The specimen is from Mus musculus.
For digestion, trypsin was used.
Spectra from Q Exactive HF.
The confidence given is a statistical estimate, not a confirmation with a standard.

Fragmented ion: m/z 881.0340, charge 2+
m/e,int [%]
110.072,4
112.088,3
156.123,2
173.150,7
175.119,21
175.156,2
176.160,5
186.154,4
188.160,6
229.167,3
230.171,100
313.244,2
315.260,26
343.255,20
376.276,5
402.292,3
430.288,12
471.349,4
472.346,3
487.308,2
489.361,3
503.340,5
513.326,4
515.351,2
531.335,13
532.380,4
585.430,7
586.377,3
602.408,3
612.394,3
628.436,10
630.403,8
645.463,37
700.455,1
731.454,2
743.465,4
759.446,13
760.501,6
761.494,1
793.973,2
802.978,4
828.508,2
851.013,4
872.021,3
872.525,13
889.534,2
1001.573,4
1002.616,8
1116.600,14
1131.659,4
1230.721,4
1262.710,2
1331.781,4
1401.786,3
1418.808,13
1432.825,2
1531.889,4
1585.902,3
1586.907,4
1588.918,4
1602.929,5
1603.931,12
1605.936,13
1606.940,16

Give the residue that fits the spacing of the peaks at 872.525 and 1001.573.
For a gap of 129.048, the match is glutamate (E), with residue mass 129.043.

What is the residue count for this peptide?
11 residues long.

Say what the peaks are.
175.119 y_1, 532.380 y_2, 645.463 y_3, 889.534 y_5, 1002.616 y_6, 1131.659 y_7, 1230.721 y_8, 1331.781 y_9, 1418.808 y_10, 343.255 b_1, 430.288 b_2, 531.335 b_3, 630.403 b_4, 759.446 b_5, 872.525 b_6, 1001.573 b_7, 1116.600 b_8, 793.973 b_10++, 515.351 y_2-NH3, 628.436 y_3-NH3, 743.465 y_4-NH3, 1401.786 y_10-NH3, 513.326 b_3-H2O, 612.394 b_4-H2O, 315.260 a_1, 402.292 a_2, 503.340 a_3, 602.408 a_4, 731.454 a_5, 872.021 precursor-H2O++, 471.349 int(LK(+229.16)), 586.377 int(DLK(+229.16)), 112.088 immonium R-NH3, 230.171 tag ion

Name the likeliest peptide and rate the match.
(+229.16)-ISTVELEDLK(+229.16)R (confidence 0.99)